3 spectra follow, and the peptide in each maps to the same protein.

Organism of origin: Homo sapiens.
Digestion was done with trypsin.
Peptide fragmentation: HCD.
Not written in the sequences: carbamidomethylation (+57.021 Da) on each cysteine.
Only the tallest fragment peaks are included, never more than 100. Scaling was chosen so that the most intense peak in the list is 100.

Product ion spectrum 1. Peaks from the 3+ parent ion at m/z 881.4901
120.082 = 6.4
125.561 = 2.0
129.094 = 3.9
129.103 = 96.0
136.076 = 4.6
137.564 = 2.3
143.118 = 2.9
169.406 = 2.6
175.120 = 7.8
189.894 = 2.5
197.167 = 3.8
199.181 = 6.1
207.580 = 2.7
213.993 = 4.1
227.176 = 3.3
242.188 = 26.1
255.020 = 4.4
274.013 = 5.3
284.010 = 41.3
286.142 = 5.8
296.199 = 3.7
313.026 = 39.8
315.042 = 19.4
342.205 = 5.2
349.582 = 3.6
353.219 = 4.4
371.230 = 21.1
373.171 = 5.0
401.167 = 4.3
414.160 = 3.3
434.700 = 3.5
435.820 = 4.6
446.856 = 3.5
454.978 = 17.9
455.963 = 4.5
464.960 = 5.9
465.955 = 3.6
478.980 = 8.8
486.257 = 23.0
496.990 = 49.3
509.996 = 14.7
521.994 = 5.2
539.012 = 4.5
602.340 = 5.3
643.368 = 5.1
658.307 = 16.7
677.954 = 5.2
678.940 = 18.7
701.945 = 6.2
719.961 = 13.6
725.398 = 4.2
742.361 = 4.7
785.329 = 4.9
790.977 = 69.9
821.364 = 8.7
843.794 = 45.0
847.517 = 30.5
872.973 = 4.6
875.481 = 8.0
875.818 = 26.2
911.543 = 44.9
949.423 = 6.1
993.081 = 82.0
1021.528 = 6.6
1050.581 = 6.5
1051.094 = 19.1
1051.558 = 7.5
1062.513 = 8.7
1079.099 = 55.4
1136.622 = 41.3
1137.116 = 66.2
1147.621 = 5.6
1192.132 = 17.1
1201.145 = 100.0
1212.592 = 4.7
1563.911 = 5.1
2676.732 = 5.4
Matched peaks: 175.120 is y1+, 602.340 is y5+, 643.368 is y11++, 790.977 is y14++, 847.517 is y15++, 911.543 is y16++, 993.081 is y17++, 1050.581 is y18++, 1079.099 is y19++, 1136.622 is y20++, 1201.145 is y21++, 843.794 is y22+++, 242.188 is b2+, 371.230 is b3+, 486.257 is b4+, 658.307 is b6+, 821.364 is b7+, 949.423 is b8+, 1062.513 is b9+, 1147.621 is b20++, 1563.911 is y14-NH3+, 1192.132 is y21-H2O++, 353.219 is b3-H2O+, 875.481 is precursor-H2O+++, 875.818 is precursor-NH3+++, 296.199 is internal PVV, 373.171 is internal KED, 136.076 is immonium Y, 1137.116 is y20++ M+1
Ranked matches:
#1 LKEDGDYQLPVVVLMLNLPRSSR	confident, 99%

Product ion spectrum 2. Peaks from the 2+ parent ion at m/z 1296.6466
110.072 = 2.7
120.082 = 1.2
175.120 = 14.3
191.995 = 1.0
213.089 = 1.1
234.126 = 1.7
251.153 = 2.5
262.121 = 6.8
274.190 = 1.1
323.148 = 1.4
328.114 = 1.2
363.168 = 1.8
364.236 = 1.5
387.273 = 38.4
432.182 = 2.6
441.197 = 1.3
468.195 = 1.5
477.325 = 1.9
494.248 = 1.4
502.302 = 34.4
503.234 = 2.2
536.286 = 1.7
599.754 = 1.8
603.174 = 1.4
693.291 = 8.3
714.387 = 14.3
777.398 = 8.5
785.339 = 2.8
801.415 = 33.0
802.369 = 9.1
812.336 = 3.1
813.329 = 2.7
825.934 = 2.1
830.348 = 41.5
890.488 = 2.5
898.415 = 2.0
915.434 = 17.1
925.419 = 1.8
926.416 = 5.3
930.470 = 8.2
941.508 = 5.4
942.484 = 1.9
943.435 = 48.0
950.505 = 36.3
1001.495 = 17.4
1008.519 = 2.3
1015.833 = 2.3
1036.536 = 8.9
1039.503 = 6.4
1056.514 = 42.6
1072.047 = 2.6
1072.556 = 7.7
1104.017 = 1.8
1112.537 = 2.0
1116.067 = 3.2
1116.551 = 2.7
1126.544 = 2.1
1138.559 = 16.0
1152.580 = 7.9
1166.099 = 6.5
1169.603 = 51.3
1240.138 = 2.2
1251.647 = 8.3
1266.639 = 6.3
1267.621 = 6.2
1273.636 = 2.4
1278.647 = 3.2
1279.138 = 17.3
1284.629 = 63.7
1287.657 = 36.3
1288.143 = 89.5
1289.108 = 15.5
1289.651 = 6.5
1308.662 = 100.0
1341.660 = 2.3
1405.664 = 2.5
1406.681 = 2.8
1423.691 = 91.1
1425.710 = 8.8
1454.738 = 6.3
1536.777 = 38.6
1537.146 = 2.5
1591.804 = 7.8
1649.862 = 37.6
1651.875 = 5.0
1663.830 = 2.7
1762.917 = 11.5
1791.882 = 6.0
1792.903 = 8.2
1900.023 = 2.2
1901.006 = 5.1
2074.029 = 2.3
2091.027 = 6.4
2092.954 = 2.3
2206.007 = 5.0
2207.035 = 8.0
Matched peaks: 175.120 is y1+, 274.190 is y2+, 387.273 is y3+, 502.302 is y4+, 714.387 is y6+, 801.415 is y7+, 930.470 is y8+, 1001.495 is y9+, 1138.559 is y10+, 1251.647 is y11+, 1308.662 is y12+, 1423.691 is y13+, 1536.777 is y14+, 1649.862 is y15+, 1900.023 is y17+, 950.505 is y17++, 1036.536 is y19++, 1072.047 is y20++, 1166.099 is y22++, 262.121 is b2+, 363.168 is b3+, 693.291 is b7+, 830.348 is b8+, 943.435 is b9+, 1056.514 is b10+, 1169.603 is b11+, 1284.629 is b12+, 1341.660 is b13+, 1454.738 is b14+, 1591.804 is b15+, 1791.882 is b17+, 2206.007 is b21+, 1405.664 is y13-H2O+, 1406.681 is y13-NH3+, 941.508 is y17-H2O++, 503.234 is b5-H2O+, 812.336 is b8-H2O+, 813.329 is b8-NH3+, 925.419 is b9-H2O+, 926.416 is b9-NH3+, 1039.503 is b10-NH3+, 1152.580 is b11-NH3+, 234.126 is a2+, 915.434 is a9+, 1287.657 is precursor-H2O++, 1288.143 is precursor-NH3++, 213.089 is internal PD, 251.153 is internal HI, 328.114 is internal PDD, 364.236 is internal HII, 477.325 is internal HIII, 110.072 is immonium H, 120.082 is immonium F
Ranked matches:
#1 NFTSAGDHIIIDGLHAESPDDLVR	confident, 99%

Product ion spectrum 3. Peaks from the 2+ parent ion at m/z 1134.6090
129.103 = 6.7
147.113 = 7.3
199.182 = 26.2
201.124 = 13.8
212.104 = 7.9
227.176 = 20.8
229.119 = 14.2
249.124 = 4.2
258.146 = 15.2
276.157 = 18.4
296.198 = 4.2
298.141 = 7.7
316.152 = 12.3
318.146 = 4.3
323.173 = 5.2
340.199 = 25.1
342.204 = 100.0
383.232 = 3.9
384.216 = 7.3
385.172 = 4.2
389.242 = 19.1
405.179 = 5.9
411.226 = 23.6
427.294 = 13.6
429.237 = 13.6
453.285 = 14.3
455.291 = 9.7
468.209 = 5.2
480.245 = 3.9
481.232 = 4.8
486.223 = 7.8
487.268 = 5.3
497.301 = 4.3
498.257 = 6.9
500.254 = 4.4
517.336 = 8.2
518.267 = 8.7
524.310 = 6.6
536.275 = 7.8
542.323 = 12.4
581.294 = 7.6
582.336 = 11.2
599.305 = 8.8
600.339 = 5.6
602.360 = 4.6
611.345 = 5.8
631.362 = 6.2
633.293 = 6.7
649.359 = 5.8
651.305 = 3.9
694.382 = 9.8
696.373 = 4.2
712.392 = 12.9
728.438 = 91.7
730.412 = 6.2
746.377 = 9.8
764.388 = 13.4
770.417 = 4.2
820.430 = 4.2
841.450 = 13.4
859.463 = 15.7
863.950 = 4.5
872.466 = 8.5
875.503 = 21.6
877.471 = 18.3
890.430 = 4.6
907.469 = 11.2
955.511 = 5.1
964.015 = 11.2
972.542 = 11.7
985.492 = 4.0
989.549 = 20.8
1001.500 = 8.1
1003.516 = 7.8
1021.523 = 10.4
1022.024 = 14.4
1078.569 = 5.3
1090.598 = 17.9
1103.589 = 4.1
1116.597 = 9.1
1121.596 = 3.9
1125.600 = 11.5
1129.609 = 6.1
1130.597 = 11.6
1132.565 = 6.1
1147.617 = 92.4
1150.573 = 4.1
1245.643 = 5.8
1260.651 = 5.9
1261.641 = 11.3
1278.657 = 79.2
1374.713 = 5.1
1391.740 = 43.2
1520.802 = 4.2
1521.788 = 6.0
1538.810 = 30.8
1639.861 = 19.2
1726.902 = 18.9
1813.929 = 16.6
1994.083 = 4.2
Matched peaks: 147.113 is y1+, 276.157 is y2+, 389.242 is y3+, 517.336 is y4+, 728.438 is y6+, 875.503 is y7+, 989.549 is y8+, 1090.598 is y9+, 1147.617 is y10+, 1278.657 is y11+, 1391.740 is y12+, 696.373 is y12++, 1538.810 is y13+, 1639.861 is y14+, 820.430 is y14++, 1726.902 is y15+, 863.950 is y15++, 1813.929 is y16+, 907.469 is y16++, 964.015 is y17++, 1021.523 is y18++, 227.176 is b2+, 342.204 is b3+, 455.291 is b4+, 542.323 is b5+, 877.471 is b8+, 1121.596 is b10+, 129.103 is y1-H2O+, 258.146 is y2-H2O+, 1129.609 is y10-H2O+, 1130.597 is y10-NH3+, 1260.651 is y11-H2O+, 1374.713 is y12-NH3+, 1520.802 is y13-H2O+, 1521.788 is y13-NH3+, 524.310 is b5-H2O+, 611.345 is b6-H2O+, 712.392 is b7-H2O+, 859.463 is b8-H2O+, 972.542 is b9-H2O+, 1103.589 is b10-H2O+, 199.182 is a2+, 427.294 is a4+, 1125.600 is precursor-H2O++, 201.124 is internal LS, 212.104 is internal PN, 229.119 is internal LD, 249.124 is internal TF, 298.141 is internal DLS-H2O, 316.152 is internal DLS, 340.199 is internal PNK, 429.237 is internal LDLS, 453.285 is internal PNKI, 487.268 is internal FPNK, 1022.024 is y18++ M+1
Ranked matches:
#1 ILDLSSTFLMGTNFPNKIEK	confident, 99%

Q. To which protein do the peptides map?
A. Mitochondrial intermediate peptidase (MIPEP, Q99797).

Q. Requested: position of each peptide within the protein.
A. ILDLSSTFLMGTNFPNKIEK (212-231), NFTSAGDHIIIDGLHAESPDDLVR (241-264), LKEDGDYQLPVVVLMLNLPRSSR (457-479).

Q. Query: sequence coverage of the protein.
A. Of the 713 residues in the protein, the peptides cover 67, or 9%.